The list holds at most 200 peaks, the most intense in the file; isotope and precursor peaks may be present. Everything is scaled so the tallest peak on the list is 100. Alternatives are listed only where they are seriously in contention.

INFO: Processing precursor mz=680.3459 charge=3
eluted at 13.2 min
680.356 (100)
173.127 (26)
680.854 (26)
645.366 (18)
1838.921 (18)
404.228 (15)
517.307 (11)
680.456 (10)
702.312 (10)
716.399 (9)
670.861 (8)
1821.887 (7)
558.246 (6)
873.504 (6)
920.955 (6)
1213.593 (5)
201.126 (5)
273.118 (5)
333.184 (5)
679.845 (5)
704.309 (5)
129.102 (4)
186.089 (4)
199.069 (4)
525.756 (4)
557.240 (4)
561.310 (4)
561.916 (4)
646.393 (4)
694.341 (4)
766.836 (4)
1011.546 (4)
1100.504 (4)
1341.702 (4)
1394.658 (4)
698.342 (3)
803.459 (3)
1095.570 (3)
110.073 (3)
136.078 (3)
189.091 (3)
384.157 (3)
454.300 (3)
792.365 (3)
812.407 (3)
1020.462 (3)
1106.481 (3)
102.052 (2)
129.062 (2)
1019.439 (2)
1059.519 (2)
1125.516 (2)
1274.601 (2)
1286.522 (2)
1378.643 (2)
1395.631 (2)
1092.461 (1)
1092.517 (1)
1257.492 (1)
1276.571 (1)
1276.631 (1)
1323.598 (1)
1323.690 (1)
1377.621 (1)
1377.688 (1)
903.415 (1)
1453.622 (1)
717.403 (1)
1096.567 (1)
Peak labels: 173.127 [a2], 645.366 [y6], 1838.921 [y17], 404.228 [y4], 517.307 [y5], 716.399 [y7], 1821.887 [y17-NH3], 201.126 [b2], 333.184 [y3], 186.089 [internal NA], 1394.658 [b13], 110.073 [immonium H], 812.407 [y15 2+], 1274.601 [y12], 1323.598 [b12], 1377.621 [b13-NH3], 717.403 [y7 M+1]
Suggested sequence: TVSQVLHESNNNAQLAASR - highly likely
PTMs: none
Chemical formula: C83H139N29O31
Monoisotopic mass: 2038.0192 Da
Intensity explained: 31%
Order not shown by the fragments: T1-V2, S3-Q4, V5-H7, E8-N12, A17-R19

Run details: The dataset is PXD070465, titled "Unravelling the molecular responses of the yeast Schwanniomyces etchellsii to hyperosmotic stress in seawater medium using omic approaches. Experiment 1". Sample conditions: organism: Schwanniomyces etchellsii; strain: CECT 11406; material: yeast cells. Digestion was done with trypsin. Note that the instrument was TripleTOF 6600+.